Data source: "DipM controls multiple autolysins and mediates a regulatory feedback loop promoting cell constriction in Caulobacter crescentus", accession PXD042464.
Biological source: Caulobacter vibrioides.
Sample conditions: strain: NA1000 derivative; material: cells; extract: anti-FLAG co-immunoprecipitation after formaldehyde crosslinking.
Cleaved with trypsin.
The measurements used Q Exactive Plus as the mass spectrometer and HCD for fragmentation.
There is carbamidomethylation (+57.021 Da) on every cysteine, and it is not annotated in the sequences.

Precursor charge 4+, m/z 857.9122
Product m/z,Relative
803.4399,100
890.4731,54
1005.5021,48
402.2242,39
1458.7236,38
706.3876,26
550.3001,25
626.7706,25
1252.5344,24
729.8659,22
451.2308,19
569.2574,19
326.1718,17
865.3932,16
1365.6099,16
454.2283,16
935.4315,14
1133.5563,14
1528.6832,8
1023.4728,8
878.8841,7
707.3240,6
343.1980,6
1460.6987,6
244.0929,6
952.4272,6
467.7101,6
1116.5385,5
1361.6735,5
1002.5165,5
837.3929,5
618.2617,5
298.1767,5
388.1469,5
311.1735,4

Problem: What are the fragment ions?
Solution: 451.23: y3+, 550.30: y4+, 706.39: y6+, 803.44: y7+, 402.22: y7++, 890.47: y8+, 1005.50: y9+, 1133.56: y10+, 1361.67: y12+, 1458.72: y13+, 729.87: y13++, 707.32: b6+, 865.39: b8+, 952.43: b9+, 1023.47: b10+, 569.26: b11++, 1252.53: b12+, 626.77: b12++, 1365.61: b13+, 1528.68: b14+, 878.88: b16++, 935.43: b17++, 1116.54: y10-NH3+, 467.71: b9-H2O++, 618.26: b12-NH3++, 244.09: internal QD, 326.17: internal PDL, 388.15: internal SAND, 454.23: internal PDLQ

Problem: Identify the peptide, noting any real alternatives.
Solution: MAYRANSASANDLYNNLTPDLQDSPGVVFER
Match probability: 99%
Lower-ranked matches: none close

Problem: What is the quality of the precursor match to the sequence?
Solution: The error is +2.7 ppm relative to the theoretical m/z of 857.9098.

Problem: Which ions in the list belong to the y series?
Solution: y3, y4, y6, y7, y8, y9, y10, y12 and y13.

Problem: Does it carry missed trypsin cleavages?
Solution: 1 missed: after R4.

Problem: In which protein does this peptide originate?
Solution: Soluble lytic murein transglycosylase SdpA (sdpA, A0A0H3C7P1), residues 241 to 271.